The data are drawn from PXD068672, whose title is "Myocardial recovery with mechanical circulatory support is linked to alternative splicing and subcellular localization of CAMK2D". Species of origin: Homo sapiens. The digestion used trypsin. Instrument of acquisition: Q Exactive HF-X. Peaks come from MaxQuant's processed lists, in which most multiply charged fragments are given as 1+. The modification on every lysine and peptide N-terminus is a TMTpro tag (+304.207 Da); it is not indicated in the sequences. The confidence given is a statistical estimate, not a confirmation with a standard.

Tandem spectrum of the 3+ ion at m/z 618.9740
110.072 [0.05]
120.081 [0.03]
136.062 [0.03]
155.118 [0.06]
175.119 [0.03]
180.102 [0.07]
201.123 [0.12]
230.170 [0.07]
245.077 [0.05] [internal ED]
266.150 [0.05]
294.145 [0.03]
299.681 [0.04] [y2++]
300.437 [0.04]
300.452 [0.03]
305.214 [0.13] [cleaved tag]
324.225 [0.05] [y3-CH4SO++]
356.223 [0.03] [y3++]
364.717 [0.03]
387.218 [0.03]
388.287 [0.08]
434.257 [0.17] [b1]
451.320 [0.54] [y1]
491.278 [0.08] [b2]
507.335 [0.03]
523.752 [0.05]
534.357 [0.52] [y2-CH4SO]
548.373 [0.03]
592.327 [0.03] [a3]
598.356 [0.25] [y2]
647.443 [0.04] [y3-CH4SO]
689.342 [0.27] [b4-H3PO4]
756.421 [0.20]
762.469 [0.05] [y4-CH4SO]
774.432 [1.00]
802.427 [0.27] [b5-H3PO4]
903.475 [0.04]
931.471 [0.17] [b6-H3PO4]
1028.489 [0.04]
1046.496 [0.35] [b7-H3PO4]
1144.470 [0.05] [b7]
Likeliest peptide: EGES[Phospho]LEDLM[Oxidation]K
Estimated confidence: 99%
Elemental formula: C63[13C]14H130N13[15N]4O30PS | Theoretical neutral mass: 1853.8979 Da | Backbone bonds with an ion: 5 of 9 | Organism: Homo sapiens | Neutral mass: 1853.900 Da